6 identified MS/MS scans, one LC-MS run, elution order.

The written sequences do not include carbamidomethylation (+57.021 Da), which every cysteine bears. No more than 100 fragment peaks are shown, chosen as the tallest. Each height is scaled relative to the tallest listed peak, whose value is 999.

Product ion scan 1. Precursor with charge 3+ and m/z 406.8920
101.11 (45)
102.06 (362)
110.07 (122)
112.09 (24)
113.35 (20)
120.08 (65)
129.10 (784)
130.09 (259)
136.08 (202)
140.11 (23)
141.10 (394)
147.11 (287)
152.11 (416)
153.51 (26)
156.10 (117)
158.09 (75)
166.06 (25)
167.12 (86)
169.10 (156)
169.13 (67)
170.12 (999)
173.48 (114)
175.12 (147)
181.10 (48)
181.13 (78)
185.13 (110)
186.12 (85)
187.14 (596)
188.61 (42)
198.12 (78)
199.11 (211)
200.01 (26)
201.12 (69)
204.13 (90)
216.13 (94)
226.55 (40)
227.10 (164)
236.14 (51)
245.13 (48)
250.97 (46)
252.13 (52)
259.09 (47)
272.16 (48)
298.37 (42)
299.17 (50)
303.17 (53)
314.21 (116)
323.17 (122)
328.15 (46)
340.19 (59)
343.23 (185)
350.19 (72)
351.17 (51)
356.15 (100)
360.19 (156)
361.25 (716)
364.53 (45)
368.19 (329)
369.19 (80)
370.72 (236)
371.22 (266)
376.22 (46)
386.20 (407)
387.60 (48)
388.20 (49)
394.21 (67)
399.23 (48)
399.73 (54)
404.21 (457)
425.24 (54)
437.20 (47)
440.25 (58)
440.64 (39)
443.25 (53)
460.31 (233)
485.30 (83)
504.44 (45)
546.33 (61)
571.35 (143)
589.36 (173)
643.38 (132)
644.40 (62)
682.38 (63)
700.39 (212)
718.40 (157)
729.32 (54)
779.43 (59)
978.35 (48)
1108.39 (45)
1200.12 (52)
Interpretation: KSSTPEEVK(+86.04)K - 0.90
PTMs: hydroxyisobutyrylation on K9
Formula: C52H91N13O20
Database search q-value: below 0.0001
From protein: Cofilin-1 (Cfl1, P18760)
What each peak is: 101.11 a1; 102.06 immonium E; 129.10 y1-H2O; 130.09 y1-NH3; 147.11 y1; 198.12 b2-H2O; 199.11 b2-NH3; 216.13 b2; 303.17 b3; 343.23 y2-H2O; 356.15 internal PEE; 361.25 y2; 376.22 a4; 386.20 b4-H2O; 399.23 y6-H2O 2+; 404.21 b4; 425.24 internal EVK(+86.04)-H2O; 443.25 internal EVK(+86.04); 460.31 y3; 571.35 y4-H2O; 589.36 y4; 700.39 y5-H2O; 718.40 y5

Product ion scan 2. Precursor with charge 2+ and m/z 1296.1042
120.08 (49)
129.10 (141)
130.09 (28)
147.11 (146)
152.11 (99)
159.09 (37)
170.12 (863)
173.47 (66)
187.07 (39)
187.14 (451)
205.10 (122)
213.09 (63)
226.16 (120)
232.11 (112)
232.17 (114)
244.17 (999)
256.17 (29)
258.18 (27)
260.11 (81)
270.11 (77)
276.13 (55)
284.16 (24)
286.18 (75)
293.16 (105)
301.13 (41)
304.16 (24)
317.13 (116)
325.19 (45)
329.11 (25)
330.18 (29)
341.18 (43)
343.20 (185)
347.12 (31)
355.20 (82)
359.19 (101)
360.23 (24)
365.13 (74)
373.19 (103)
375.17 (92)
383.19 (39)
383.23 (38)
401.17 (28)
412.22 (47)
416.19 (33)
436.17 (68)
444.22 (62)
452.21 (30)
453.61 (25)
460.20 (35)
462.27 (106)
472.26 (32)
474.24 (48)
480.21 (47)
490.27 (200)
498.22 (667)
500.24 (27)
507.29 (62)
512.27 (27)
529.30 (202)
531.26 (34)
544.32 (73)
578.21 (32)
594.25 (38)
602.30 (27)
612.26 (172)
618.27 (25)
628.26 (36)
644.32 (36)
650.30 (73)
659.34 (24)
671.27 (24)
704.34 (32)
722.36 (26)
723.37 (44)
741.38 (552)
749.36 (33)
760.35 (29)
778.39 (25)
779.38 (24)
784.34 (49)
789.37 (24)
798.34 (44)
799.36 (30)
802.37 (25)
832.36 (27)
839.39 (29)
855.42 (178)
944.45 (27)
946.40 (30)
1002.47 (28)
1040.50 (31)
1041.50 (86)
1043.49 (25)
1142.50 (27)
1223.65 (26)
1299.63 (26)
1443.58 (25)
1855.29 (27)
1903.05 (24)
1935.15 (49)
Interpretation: FGAK(+86.04)CVGVGESDGSIWNPDGIDPK - 0.90
PTMs: hydroxyisobutyrylation on K4
Formula: C113H171N29O39S
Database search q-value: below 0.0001
From protein: Glutamate dehydrogenase 1, mitochondrial (Glud1, P26443)
What each peak is: 120.08 immonium F; 129.10 y1-H2O; 130.09 y1-NH3; 147.11 y1; 159.09 immonium W; 205.10 b2; 226.16 y2-H2O; 244.17 y2; 256.17 internal VGV; 270.11 internal PDG; 276.13 b3; 317.13 internal CVG; 341.18 y3-H2O; 343.20 internal GAK(+86.04); 347.12 internal SDGS; 359.19 y3; 401.17 internal DGID; 416.19 internal CVGV; 444.22 internal GSIW; 462.27 a4; 472.26 b4-H2O; 474.24 internal K(+86.04)CV; 490.27 b4; 498.22 internal PDGID; 512.27 y5-NH3; 529.30 y5; 531.26 internal K(+86.04)CVG; 644.32 y6; 650.30 b5; 723.37 y7-H2O; 741.38 y7; 749.36 b6; 855.42 y8; 1041.50 y9

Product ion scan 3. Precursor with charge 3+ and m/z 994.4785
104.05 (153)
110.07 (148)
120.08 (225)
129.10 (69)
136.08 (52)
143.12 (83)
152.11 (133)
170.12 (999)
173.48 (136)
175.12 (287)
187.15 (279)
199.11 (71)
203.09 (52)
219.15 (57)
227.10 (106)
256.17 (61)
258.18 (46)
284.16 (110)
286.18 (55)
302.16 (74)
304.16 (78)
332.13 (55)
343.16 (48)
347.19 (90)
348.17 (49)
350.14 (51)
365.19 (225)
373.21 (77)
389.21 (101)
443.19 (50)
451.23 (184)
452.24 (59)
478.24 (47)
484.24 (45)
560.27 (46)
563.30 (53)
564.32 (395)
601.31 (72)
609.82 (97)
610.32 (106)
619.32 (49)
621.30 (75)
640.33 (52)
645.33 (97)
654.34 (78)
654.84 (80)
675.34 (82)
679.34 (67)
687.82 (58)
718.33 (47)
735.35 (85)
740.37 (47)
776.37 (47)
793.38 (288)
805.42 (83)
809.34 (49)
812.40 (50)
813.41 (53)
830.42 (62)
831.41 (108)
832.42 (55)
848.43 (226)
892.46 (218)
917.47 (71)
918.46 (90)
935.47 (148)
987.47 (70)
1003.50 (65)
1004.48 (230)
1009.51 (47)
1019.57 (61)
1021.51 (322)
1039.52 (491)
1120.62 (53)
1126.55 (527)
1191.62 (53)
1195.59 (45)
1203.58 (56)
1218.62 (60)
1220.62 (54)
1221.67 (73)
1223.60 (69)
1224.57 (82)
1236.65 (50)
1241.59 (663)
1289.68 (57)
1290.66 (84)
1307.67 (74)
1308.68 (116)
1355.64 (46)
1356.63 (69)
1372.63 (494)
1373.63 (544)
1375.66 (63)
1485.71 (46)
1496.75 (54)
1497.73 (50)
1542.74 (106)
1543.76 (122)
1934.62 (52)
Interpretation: QVHPDTGISSK(+86.04)AMGIMN(+0.98)SFVNDIFER selected as M+1 - 0.90
PTMs: hydroxyisobutyrylation on K11 and deamidation on N17
Formula: C129H202N34O43S2
What each peak is: 104.05 immonium M; 110.07 immonium H; 120.08 immonium F; 175.12 y1; 203.09 internal AM; 258.18 internal K(+86.04)A-CO; 286.18 internal K(+86.04)A; 302.16 internal MGI; 304.16 y2; 332.13 internal N(+0.98)SF-H2O; 343.16 internal NDI; 347.19 b3-H2O; 348.17 b3-NH3; 350.14 internal N(+0.98)SF; 365.19 b3; 373.21 internal SK(+86.04)A; 451.23 y3; 564.32 y4; 609.82 b11-H2O 2+; 610.32 b11-H2O 2+ iso1; 621.30 y10 2+; 645.33 b12-H2O 2+; 654.34 b12 2+; 654.84 b12 2+ iso1; 679.34 y5; 735.35 b7; 776.37 y6-NH3; 793.38 y6; 830.42 b8-H2O; 831.41 b8-NH3; 848.43 b8; 892.46 y7; 917.47 b9-H2O; 935.47 b9; 1004.48 b10-H2O; 1021.51 y8-H2O; 1039.52 y8; 1126.55 y9; 1218.62 b11-H2O; 1223.60 y10-H2O; 1224.57 y10-NH3; 1241.59 y10; 1290.66 b12-NH3; 1307.67 b12; 1308.68 b12 iso1; 1372.63 y11; 1373.63 y11 iso1; 1485.71 y12; 1542.74 y13

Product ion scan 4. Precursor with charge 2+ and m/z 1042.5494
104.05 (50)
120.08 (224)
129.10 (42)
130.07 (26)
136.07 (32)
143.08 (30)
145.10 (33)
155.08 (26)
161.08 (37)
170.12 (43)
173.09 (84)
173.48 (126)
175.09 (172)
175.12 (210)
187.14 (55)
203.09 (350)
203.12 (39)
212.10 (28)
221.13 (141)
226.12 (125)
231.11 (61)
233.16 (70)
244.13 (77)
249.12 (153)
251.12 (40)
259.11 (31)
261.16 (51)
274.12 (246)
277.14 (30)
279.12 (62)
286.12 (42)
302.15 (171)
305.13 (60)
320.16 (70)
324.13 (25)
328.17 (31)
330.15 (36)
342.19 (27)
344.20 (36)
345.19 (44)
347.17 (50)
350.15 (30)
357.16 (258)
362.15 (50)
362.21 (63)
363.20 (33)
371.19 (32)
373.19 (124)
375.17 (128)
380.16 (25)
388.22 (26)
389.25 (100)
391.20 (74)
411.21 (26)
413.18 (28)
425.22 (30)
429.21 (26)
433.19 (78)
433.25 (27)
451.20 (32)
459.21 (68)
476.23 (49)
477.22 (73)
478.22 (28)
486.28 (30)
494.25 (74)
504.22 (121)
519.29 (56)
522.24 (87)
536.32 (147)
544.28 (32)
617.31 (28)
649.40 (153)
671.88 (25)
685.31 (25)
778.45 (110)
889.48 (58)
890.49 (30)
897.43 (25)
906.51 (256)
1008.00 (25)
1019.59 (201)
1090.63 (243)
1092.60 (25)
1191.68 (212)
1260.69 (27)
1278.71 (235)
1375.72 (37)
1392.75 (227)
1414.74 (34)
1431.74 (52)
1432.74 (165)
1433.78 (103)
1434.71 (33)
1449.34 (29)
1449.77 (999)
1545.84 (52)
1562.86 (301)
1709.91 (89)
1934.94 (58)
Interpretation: MAATFIGNSTAIQELFK(+86.04)R - 0.90
PTMs: hydroxyisobutyrylation on K17
Formula: C93H150N24O28S
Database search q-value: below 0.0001
From protein: Tubulin beta-4A chain (Tubb4a, Q9D6F9)
What each peak is: 104.05 immonium M; 120.08 immonium F; 143.08 internal AA; 145.10 internal AT-CO; 155.08 internal AT-H2O; 173.09 internal AT; 175.09 a2; 175.12 y1; 203.09 b2; 221.13 internal TF-CO; 226.12 internal AAT-H2O; 231.11 internal TF-H2O; 233.16 internal FI-CO; 244.13 internal AAT; 249.12 internal TF; 259.11 internal GNS; 261.16 internal FI; 274.12 b3; 302.15 internal ATF-H2O; 320.16 internal ATF; 347.17 a4; 357.16 b4-H2O; 362.21 internal FK(+86.04); 371.19 internal IQE; 375.17 b4; 389.25 y2; 391.20 internal AATF; 494.25 a5; 519.29 y3-NH3; 522.24 b5; 536.32 y3; 617.31 b6-H2O; 649.40 y4; 778.45 y5; 889.48 y6-NH3; 906.51 y6; 1019.59 y7; 1090.63 y8; 1191.68 y9; 1260.69 y10-H2O; 1278.71 y10; 1375.72 y11-NH3; 1392.75 y11; 1432.74 y12-NH3; 1449.77 y12; 1545.84 y13-NH3; 1562.86 y13; 1709.91 y14

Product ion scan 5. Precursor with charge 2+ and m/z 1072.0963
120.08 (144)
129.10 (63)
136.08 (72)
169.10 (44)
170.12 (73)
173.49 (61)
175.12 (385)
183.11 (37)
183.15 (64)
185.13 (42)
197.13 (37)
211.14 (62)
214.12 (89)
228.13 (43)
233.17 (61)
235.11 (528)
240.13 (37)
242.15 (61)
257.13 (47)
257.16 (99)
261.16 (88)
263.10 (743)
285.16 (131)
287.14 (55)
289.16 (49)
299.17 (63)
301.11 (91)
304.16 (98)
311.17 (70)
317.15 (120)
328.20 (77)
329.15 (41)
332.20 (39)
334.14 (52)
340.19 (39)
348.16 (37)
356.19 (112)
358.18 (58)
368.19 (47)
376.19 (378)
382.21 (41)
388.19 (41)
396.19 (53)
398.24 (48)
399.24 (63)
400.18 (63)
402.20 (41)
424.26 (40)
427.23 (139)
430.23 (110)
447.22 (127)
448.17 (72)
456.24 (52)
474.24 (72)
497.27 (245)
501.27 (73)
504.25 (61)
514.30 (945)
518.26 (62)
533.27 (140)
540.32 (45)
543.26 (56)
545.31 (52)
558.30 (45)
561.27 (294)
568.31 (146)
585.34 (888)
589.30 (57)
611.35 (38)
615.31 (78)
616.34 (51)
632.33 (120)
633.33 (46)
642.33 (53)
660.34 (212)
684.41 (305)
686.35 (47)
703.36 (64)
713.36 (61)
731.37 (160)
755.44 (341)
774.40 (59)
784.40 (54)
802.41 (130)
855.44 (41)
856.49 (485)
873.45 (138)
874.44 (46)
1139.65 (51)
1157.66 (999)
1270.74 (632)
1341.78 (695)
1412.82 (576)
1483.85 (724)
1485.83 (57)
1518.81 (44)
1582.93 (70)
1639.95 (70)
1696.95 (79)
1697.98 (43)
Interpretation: DFLAGGVAAAISK(+86.04)TAVAPIER - 0.90
PTMs: hydroxyisobutyrylation on K13
Formula: C96H159N25O30
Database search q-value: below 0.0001
From protein: ADP/ATP translocase 2 (Slc25a5, P51881)
What each peak is: 120.08 immonium F; 169.10 internal AP; 175.12 y1; 183.15 internal PI-CO; 185.13 internal LA; 211.14 internal PI; 214.12 internal GGV; 228.13 internal GVA; 233.17 internal FL-CO; 235.11 a2; 242.15 internal LAG; 261.16 internal FL; 263.10 b2; 285.16 internal AGGV; 287.14 y2-NH3; 299.17 internal LAGG; 304.16 y2; 332.20 internal FLA; 340.19 internal PIE; 358.18 b3-H2O; 376.19 b3; 447.22 b4; 497.27 y4-NH3; 504.25 b5; 514.30 y4; 533.27 a6; 543.26 b6-H2O; 561.27 b6; 568.31 y5-NH3; 585.34 y5; 642.33 b7-H2O; 660.34 b7; 684.41 y6; 713.36 b8-H2O; 731.37 b8; 755.44 y7; 784.40 b9-H2O; 802.41 b9; 855.44 b10-H2O; 856.49 y8; 873.45 b10; 1139.65 y10-H2O; 1157.66 y10; 1270.74 y11; 1341.78 y12; 1412.82 y13; 1483.85 y14; 1582.93 y15; 1639.95 y16; 1696.95 y17

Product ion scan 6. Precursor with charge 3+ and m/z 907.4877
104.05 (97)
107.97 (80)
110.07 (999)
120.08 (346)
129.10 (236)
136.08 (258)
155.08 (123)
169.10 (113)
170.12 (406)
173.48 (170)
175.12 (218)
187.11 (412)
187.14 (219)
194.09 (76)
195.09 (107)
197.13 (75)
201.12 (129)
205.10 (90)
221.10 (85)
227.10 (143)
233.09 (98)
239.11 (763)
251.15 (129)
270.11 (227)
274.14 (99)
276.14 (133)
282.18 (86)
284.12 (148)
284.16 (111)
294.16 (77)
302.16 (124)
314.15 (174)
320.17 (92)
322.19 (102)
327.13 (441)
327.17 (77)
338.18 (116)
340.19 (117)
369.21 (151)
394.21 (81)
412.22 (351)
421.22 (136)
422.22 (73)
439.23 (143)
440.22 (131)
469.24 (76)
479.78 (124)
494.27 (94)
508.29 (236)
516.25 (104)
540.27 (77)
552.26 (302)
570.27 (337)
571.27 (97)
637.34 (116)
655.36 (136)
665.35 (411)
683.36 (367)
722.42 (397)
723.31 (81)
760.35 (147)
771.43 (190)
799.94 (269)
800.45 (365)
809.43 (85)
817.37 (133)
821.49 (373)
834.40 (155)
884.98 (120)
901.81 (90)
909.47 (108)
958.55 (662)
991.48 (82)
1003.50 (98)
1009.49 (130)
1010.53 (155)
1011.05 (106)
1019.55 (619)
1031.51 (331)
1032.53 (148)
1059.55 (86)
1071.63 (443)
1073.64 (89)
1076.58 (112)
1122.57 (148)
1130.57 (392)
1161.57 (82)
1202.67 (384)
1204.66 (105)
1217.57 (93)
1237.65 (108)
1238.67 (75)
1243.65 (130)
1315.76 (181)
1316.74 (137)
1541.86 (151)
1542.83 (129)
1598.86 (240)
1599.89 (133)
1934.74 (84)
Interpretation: HTVTMIPGDGIGPELMLHVK(+86.04)SVFR - 0.90
PTMs: hydroxyisobutyrylation on K20
Formula: C122H198N32O34S2
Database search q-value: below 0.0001
From protein: Isocitrate dehydrogenase [NAD] subunit gamma 1, mitochondrial (Idh3g, P70404)
What each peak is: 104.05 immonium M; 110.07 immonium H; 120.08 immonium F; 155.08 internal PG; 169.10 internal SV-H2O; 175.12 y1; 187.11 internal SV; 201.12 internal TV; 205.10 internal TM-CO; 221.10 b2-H2O; 227.10 internal PE; 233.09 internal TM; 239.11 b2; 251.15 internal LH; 270.11 internal PGD; 284.12 internal GPE; 320.17 b3-H2O; 322.19 y2; 327.13 internal PGDG; 338.18 b3; 340.19 internal PEL; 421.22 b4-H2O; 439.23 b4; 479.78 y7 2+; 508.29 y4; 552.26 b5-H2O; 570.27 b5; 655.36 a6; 665.35 b6-H2O; 683.36 b6; 722.42 y5; 771.43 y12 2+; 799.94 y13 2+; 800.45 y13 2+ iso1; 821.49 y6; 901.81 parent-NH3 3+; 958.55 y7; 1009.49 b10; 1010.53 y18-H2O 2+; 1011.05 y18-NH3 2+; 1019.55 y18 2+; 1071.63 y8; 1122.57 b11; 1161.57 b12-H2O; 1202.67 y9; 1315.76 y10; 1541.86 y12; 1598.86 y13

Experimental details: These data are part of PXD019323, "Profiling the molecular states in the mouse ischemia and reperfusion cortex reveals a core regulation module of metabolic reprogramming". Sampled organism(s): Mus musculus. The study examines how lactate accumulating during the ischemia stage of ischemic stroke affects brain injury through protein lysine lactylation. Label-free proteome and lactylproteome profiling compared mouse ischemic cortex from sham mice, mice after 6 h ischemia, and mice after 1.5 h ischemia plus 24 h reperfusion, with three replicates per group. The peptides come from proteins digested with trypsin. Acquisition details: instrument Q Exactive Plus, fragmentation HCD.